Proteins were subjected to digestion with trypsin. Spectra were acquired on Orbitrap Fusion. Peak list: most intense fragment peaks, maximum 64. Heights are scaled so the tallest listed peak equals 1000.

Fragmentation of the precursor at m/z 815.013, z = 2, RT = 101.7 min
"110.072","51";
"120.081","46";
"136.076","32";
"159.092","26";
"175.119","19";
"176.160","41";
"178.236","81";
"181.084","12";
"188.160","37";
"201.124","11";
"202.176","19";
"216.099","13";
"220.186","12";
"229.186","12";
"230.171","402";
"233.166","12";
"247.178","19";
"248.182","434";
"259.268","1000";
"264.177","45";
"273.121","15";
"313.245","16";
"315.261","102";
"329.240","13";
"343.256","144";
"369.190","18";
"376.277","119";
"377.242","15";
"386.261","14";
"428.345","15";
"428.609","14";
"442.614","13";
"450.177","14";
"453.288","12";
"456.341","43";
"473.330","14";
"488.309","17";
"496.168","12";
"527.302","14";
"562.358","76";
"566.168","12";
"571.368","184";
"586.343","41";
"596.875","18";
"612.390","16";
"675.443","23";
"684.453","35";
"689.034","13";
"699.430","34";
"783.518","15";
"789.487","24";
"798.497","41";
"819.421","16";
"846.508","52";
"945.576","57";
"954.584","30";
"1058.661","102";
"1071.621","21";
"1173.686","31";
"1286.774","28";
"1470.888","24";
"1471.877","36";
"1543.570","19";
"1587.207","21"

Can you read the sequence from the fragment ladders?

The neutral mass is 1628.011 Da for the 2+ precursor at m/z 815.013.

For the y series, read from the C-terminus and start from water plus a proton (19.018):
y1 376.277: +357.259 = K(+229.16)
y2 562.358: +186.081 = W
y3 675.443: +113.085 = L/I
y4 789.487: +114.044 = N
y5 846.508: +57.021 = G
y6 945.576: +99.068 = V
y7 1058.661: +113.085 = L/I
y8 1173.686: +115.025 = a gap consistent with D
y9 1286.774: +113.088 = L/I
Last y -> MH+ (whole peptide): 342.24 = L/I with the terminal +229.16

The b-ion series, read from the N-terminus, with a start of 1.007 (one proton):
b1 343.256: +342.249 = L/I with the terminal +229.16
b2 456.341: +113.085 = L/I
b3 571.368: +115.027 = a gap consistent with D
b4 684.453: +113.085 = L/I
b5 783.518: +99.065 = V
b7 954.584: +171.066 = a gap that may be G + N (this step gives no order)
What remains between the final b ion and the whole peptide (MH+, less water)? 656.42 = residues left unassigned

These singly charged ions give only part of the sequence: (tmt)-LL[115.027]LVGNLWK(tmt). Read L as L or I.

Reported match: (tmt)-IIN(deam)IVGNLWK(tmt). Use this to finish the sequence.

115.027 Da is N(deam), whose residues add up to 115.027.
Whole peptide: calculated 1628.007 Da, measured 1628.011.

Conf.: 99%
Fragment annotation: 376.277 = y1+, 562.358 = y2+, 675.443 = y3+, 789.487 = y4+, 846.508 = y5+, 945.576 = y6+, 1058.661 = y7+, 1173.686 = y8+, 1286.774 = y9+, 343.256 = b1+, 456.341 = b2+, 571.368 = b3+, 684.453 = b4+, 783.518 = b5+, 954.584 = b7+, 315.261 = a1+, 428.345 = a2+, 159.092 = imm. W, 230.171 = whole tag